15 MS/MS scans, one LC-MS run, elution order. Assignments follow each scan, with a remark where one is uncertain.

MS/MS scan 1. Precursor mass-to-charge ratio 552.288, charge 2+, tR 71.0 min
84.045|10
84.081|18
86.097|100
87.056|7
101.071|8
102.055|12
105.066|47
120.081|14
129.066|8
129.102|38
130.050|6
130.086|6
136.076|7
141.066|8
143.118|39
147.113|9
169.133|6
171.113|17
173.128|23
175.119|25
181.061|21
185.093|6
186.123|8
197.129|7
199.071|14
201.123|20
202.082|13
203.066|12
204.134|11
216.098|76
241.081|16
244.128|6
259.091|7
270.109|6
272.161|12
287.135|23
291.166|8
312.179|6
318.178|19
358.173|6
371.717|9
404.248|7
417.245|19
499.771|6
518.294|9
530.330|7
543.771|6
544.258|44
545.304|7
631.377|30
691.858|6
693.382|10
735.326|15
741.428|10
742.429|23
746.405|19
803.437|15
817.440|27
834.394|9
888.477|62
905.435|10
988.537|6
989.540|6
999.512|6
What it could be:
- SQAAS[Formyl]INIGSK: 0.90
PTMs: formylation on S5
Neutral mass: 1102.561 Da
Peaks accounted for:
ion	m/z
y1	147.113
y3	291.166
y4	404.248
y5	518.294
y6	631.377
y7	746.405
y8	817.440
y9	888.477
b2	216.098
b3	287.135
b4	358.173
y1-H2O	129.102
y1-NH3	130.086
y10-NH3	999.512
y10-H2O++	499.771
b2-NH3	199.071
b3-NH3	270.109
precursor-NH3++	543.771
imm. Q-NH3	84.045
imm. K-NH3	84.081
imm. L/I	86.097
imm. N	87.056
imm. Q	101.071

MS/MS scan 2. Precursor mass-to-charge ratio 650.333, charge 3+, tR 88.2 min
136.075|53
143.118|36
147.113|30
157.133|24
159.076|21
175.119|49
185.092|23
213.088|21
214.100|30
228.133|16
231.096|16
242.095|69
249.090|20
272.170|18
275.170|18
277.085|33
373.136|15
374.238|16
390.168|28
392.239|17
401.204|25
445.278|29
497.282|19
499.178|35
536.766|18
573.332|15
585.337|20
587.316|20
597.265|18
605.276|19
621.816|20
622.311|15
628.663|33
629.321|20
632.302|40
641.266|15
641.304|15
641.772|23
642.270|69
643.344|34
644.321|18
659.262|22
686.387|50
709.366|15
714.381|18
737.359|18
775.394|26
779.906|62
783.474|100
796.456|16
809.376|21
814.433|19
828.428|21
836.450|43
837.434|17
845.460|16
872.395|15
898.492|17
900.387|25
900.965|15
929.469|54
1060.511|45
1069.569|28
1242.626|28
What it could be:
- M[Oxidation]EITSKPEQIDEIDRK as its M+1 isotope: 0.60
- anything else: 0.40
Neutral mass: 1947.977 Da (M+1 peak)
Peaks accounted for:
ion	m/z
y1	147.113
y6	775.394
y10	1242.626
y10++	621.816
y13++	779.906
y14++	836.450
y15++	900.965
b2	277.085
b3	390.168
b9	1060.511
y5-NH3	643.344
b2-CH4SO	213.088
a2	249.090
precursor-CH4SO+++	628.663
precursor-NH3+++	644.321

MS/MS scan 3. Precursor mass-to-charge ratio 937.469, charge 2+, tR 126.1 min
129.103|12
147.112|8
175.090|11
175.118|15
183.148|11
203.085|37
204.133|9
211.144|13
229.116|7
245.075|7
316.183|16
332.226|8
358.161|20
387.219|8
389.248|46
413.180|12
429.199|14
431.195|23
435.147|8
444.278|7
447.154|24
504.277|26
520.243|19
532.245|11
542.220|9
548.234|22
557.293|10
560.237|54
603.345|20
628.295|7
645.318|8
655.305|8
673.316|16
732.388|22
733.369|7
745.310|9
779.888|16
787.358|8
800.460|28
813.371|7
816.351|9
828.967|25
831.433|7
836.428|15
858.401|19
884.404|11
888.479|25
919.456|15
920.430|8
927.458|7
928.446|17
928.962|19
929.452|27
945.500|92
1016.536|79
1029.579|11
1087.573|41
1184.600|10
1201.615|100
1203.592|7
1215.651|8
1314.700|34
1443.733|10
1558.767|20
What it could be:
- MAIDEINAAGGVEVDGK[Carbamidomethyl]K: 0.75
- anything else: 0.25
Neutral mass: 1872.923 Da
Peaks accounted for:
ion	m/z
y1	147.112
y2	332.226
y3	389.248
y4	504.277
y5	603.345
y6	732.388
y8	888.479
y9	945.500
y10	1016.536
y11	1087.573
y12	1201.615
y13	1314.700
y14	1443.733
y15	1558.767
y15++	779.888
y16++	836.428
b2	203.085
b4	431.195
b5	560.237
b6	673.316
b7	787.358
b8	858.401
y1-H2O	129.103
b4-H2O	413.180
b6-H2O	655.305
a2	175.090
a5	532.245
precursor-NH3++	928.962
int. ID	229.116
int. DE	245.075
int. IDE	358.161
int. AIDE	429.199

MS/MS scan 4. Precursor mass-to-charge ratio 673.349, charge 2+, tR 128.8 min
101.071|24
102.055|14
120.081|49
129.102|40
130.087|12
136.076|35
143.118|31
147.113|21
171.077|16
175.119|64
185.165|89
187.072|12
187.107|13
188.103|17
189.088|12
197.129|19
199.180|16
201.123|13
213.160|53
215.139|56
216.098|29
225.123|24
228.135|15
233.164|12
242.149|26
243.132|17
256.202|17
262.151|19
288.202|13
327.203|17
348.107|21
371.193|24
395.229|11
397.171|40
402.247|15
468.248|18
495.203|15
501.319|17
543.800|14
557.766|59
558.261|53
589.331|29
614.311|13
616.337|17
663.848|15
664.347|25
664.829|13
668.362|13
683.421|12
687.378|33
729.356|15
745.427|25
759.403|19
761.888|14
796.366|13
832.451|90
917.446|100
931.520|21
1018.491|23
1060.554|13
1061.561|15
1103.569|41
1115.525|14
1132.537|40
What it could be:
- ELGDVSK[Formyl]SDLVR: 0.90
PTMs: formylation on K7
Neutral mass: 1344.683 Da
Peaks accounted for:
ion	m/z
y1	175.119
y5	589.331
y6	745.427
y7	832.451
y8	931.520
y10	1103.569
b2	243.132
b2-H2O	225.123
b4-H2O	397.171
a1	102.055
a2	215.139
precursor-H2O++	664.347

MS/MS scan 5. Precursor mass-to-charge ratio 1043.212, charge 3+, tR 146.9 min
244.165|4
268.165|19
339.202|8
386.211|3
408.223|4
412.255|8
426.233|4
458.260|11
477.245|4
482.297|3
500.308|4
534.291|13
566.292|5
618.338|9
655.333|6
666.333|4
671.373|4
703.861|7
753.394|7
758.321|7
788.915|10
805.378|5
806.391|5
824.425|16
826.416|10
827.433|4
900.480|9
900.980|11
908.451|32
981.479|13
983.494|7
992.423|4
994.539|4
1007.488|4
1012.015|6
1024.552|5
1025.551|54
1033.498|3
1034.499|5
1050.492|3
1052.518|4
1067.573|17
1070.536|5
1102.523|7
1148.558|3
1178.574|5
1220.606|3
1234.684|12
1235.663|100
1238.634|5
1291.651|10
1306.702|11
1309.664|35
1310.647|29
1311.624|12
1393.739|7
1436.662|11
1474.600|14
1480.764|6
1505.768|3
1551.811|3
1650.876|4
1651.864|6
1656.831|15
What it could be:
- ILSVSPAGEESPAAPVAASSAPAPQ[Deamidated]AVTSAPAPK: 0.85
- anything else: 0.15
PTMs: deamidation on Q25
Neutral mass: 3126.614 Da
Peaks accounted for:
ion	m/z
y2	244.165
y4	412.255
y7	671.373
y11	1067.573
y11++	534.291
y13	1235.663
y13++	618.338
y14	1306.702
y15	1393.739
y16	1480.764
y17	1551.811
b5	500.308
b11	1070.536
b13	1238.634
b14	1309.664
y20-H2O++	900.980
b5-H2O	482.297
b11-H2O	1052.518
b13-H2O	1220.606
b14-H2O	1291.651
int. APV	268.165
int. AAPV	339.202
int. PVAAS	426.233

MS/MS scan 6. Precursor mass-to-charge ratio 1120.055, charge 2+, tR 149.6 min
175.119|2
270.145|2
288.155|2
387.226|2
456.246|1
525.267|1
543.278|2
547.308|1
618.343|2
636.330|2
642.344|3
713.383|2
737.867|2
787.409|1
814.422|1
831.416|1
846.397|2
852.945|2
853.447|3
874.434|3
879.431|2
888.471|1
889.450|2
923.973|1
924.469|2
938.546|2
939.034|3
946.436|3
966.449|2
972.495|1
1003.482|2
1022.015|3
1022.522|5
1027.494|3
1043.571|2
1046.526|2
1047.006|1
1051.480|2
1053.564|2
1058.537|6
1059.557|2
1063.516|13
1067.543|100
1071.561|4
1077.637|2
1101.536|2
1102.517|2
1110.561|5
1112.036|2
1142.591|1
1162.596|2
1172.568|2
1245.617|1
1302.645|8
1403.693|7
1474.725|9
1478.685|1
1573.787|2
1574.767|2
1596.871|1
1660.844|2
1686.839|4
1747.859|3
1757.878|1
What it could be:
- GGHQGSNYHLEAVQAAAAELSK as its M+1 isotope: 0.60
- anything else: 0.40
Neutral mass: 2238.095 Da (M+1 peak)
Peaks accounted for:
ion	m/z
y5	547.308
y6	618.343
y9	888.471
b10	1051.480
b14	1478.685
b17++	846.397
b19++	946.436
y13-NH3++	642.344
precursor-H2O++	1110.561

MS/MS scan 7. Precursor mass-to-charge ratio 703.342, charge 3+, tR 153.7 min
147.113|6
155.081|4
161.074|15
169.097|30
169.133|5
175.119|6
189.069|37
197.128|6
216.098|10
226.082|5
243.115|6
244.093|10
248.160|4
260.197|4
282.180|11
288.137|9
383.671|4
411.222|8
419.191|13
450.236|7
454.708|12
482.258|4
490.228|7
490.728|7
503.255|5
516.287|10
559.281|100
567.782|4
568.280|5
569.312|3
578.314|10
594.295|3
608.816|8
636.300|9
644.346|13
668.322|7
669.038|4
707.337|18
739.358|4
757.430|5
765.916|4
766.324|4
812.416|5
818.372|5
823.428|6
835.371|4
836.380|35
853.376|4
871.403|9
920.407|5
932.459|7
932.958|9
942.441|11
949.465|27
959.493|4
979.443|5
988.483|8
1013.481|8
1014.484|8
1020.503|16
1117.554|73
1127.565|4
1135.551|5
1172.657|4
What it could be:
- NESMDMNINDEKVDVIIK as its M+1 isotope: 0.65
- anything else: 0.35
Neutral mass: 2107.004 Da (M+1 peak)
Peaks accounted for:
ion	m/z
y1	147.113
y2	260.197
y10	1172.657
y13++	765.916
y14++	823.428
y16++	932.459
b2	244.093
y10-NH3++	578.314
b2-H2O	226.082
a2	216.098
y16++ isotope	932.958

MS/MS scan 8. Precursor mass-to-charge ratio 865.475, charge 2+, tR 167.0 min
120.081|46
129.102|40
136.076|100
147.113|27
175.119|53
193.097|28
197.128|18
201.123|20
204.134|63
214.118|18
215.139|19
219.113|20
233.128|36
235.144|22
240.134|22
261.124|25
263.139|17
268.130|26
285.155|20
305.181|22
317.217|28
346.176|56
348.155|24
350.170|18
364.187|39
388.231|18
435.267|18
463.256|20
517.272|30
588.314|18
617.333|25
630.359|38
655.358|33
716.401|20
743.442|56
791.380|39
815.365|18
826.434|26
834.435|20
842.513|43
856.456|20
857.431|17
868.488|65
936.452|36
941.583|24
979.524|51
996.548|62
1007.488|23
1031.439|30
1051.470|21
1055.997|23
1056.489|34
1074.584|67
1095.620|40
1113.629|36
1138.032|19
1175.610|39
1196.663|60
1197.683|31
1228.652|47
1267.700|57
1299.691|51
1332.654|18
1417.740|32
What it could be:
- LSYVATVQGN[Ammonia-loss]GNLLIGK: 0.40
- LSYVATVQGNGN[Ammonia-loss]LLIGK: 0.30
- anything else: 0.30
Too few site-determining ions to place the modification firmly.
Neutral mass: 1728.935 Da
Peaks accounted for under the best match:
ion	m/z
y1	147.113
y2	204.134
y3	317.217
y9	868.488
y10	996.548
y11	1095.620
y12	1196.663
y13	1267.700
b2	201.123
b3	364.187
b4	463.256
y1-H2O	129.102
y10-NH3	979.524
b3-H2O	346.176
b6-H2O	617.333
b7-H2O	716.401
b11-NH3	1056.489
int. VQG	285.155
int. SYV	350.170
imm. Y	136.076

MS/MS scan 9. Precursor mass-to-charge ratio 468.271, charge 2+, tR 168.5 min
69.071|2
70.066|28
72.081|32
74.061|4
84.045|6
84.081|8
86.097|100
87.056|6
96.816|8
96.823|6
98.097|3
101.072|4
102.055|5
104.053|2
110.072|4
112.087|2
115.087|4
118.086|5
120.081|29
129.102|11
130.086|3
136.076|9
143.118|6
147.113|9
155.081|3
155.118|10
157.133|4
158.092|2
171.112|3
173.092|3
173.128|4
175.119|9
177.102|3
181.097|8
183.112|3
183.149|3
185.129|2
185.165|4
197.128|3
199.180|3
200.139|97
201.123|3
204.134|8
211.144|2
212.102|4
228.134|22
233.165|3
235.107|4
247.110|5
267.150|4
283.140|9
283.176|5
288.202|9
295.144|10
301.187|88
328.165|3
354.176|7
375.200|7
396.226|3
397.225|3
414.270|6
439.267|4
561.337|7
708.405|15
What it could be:
- [Carbamidomethyl]-GLFFIPGK: 0.70
- anything else: 0.30
Neutral mass: 934.527 Da
Peaks accounted for:
ion	m/z
y1	147.113
y2	204.134
y3	301.187
y4	414.270
y5	561.337
y6	708.405
b2	228.134
b3	375.200
y1-H2O	129.102
y1-NH3	130.086
y3-H2O	283.176
a1	87.056
a2	200.139
int. PG	155.081
int. IP-CO	183.149
int. IP	211.144
int. FF-CO	267.150
int. FF	295.144
imm. P	70.066
imm. K-NH3	84.081
imm. L/I	86.097
imm. F	120.081

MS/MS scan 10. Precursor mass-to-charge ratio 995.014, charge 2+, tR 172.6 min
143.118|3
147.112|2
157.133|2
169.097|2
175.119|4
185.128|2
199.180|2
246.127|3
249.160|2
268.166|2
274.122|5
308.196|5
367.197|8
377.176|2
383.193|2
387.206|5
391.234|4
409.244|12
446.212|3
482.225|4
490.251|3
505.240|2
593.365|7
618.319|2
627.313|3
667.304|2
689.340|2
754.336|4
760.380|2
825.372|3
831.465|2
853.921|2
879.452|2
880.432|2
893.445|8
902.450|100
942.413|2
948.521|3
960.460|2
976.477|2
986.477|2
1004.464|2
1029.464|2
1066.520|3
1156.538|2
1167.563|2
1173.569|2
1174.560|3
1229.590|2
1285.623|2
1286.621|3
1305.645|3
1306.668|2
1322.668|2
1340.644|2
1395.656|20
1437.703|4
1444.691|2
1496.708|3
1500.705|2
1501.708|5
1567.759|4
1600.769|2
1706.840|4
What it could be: unidentified
Neutral mass: 1988.013 Da

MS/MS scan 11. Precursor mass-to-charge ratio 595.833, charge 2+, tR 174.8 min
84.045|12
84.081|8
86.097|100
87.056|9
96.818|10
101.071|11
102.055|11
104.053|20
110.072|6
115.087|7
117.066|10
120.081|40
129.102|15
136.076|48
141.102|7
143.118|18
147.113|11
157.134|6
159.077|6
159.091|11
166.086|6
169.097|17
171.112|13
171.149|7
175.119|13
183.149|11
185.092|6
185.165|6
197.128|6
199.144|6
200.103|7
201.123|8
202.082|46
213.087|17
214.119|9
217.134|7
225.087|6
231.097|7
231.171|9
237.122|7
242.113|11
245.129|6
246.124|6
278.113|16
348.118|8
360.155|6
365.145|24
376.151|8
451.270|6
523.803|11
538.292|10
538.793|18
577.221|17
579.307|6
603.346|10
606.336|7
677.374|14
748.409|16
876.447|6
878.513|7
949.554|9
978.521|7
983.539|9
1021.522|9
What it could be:
- LPDFLGIGTQK as its M+2 isotope: 0.40
- anything else: 0.60
Neutral mass: 1189.651 Da (M+2 peak)
Peaks accounted for:
ion	m/z
y1	147.113
y6	603.346
y9	978.521
y10++	538.292
y1-H2O	129.102
a2	183.149
int. PDF	360.155
imm. Q-NH3	84.045
imm. K-NH3	84.081
imm. L/I	86.097
imm. Q	101.071
imm. F	120.081
y10++ isotope	538.793

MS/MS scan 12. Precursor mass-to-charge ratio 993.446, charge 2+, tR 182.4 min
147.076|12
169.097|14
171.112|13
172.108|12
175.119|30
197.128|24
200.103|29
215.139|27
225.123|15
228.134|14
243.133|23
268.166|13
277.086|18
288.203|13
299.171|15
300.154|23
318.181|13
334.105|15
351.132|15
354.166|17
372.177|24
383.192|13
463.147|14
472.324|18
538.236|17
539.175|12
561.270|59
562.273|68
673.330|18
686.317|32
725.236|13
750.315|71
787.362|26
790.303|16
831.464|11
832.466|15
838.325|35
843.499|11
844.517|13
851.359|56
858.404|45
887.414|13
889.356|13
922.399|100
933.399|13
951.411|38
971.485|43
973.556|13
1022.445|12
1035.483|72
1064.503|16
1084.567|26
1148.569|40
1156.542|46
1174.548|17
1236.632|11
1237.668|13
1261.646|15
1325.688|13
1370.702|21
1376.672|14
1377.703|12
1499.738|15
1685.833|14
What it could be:
- GEM[Oxidation]EFDLLIATPDMM[Dioxidation]PK: 0.50
- GEM[Oxidation]EFDLLIATPDM[Dioxidation]MPK: 0.35
Too few site-determining ions to place the modification firmly.
Neutral mass: 1984.877 Da
Peaks accounted for under the best match:
ion	m/z
y4	538.236
y6	750.315
y7	851.359
y8	922.399
y9	1035.483
y10	1148.569
y11	1261.646
y12	1376.672
b3	334.105
b4	463.147
b6	725.236
b7	838.325
b8	951.411
b9	1064.503
b8-CH4SO	887.414
b8-H2O	933.399
int. M[Oxidation]EFD	539.175

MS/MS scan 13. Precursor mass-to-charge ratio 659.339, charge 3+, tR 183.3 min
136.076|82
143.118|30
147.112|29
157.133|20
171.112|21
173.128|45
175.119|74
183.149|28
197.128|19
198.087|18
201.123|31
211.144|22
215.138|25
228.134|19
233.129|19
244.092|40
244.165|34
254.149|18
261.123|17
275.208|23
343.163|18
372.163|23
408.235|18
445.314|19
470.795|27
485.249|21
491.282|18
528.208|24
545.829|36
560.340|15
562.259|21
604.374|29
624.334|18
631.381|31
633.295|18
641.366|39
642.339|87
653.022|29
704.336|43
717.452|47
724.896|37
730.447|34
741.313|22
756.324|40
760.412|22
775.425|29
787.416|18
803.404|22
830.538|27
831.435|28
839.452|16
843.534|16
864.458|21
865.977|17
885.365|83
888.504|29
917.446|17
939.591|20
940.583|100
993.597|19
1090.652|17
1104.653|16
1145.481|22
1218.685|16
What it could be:
- EIQPGVYTGLNVAANWDK as its M+1 isotope: 0.90
PTMs: none
Neutral mass: 1974.995 Da (M+1 peak)
Peaks accounted for:
ion	m/z
y1	147.112
y4	562.259
y5	633.295
y6	704.336
y7	803.404
y8	917.446
b6	624.334
a2	215.138
imm. Y	136.076

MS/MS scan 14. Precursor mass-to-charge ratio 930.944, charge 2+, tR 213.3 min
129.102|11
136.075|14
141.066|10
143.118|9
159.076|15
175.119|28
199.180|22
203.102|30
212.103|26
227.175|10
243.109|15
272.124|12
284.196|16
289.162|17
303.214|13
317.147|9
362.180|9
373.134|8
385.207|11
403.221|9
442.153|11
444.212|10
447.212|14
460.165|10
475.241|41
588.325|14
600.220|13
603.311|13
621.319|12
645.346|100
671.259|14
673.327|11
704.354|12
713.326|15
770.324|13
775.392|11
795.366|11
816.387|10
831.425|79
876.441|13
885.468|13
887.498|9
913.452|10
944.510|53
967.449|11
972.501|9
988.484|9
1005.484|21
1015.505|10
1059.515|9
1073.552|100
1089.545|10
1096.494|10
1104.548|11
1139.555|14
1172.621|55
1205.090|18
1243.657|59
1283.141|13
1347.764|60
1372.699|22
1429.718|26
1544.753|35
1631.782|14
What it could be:
- GTASN[Deamidated]GEAVELWGLWNR: 0.99
PTMs: deamidation on N5
Neutral mass: 1859.873 Da
Peaks accounted for:
ion	m/z
y1	175.119
y2	289.162
y3	475.241
y4	588.325
y5	645.346
y6	831.425
y7	944.510
y8	1073.552
y9	1172.621
y10	1243.657
y11	1372.699
y12	1429.718
y13	1544.753
y14	1631.782
y14++	816.387
b2	159.076
b4	317.147
b2-H2O	141.066
b3-H2O	212.103
b7-H2O	600.220
b8-H2O	671.259
b9-H2O	770.324
int. N[Deamidated]GEA	373.134

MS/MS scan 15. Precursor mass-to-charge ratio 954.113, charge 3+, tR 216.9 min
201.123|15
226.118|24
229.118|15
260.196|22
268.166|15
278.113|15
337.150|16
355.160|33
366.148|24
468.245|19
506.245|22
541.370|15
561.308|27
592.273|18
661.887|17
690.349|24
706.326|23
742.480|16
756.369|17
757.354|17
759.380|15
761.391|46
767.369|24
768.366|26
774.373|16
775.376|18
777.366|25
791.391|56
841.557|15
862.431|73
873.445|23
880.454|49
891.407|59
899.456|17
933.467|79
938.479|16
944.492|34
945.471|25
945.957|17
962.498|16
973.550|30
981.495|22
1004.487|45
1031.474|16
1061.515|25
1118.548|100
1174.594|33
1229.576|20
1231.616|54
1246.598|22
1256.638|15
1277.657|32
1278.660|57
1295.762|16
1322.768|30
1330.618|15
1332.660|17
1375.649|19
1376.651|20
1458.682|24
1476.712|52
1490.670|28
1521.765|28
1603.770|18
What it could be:
- SVYNQSLVAFM[Oxidation]LDEQGQAATEDWIK as its M+1 isotope: 0.65
- anything else: 0.35
Neutral mass: 2859.317 Da (M+1 peak)
Peaks accounted for:
ion	m/z
y2	260.196
y4	561.308
y5	690.349
y6	791.391
y7	862.431
y8	933.467
y9	1061.515
y10	1118.548
y11	1246.598
y12	1375.649
y13	1490.670
y14	1603.770
b5	592.273
b9	962.498
y11-NH3	1229.576
b7-H2O	774.373
b7-NH3	775.376
b8-H2O	873.445
b9-H2O	944.492
b9-NH3	945.471
int. AFM[Oxidation]	366.148
y12 isotope	1376.651

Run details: Enzyme: trypsin. Spectra from Q Exactive, fragmentation method HCD.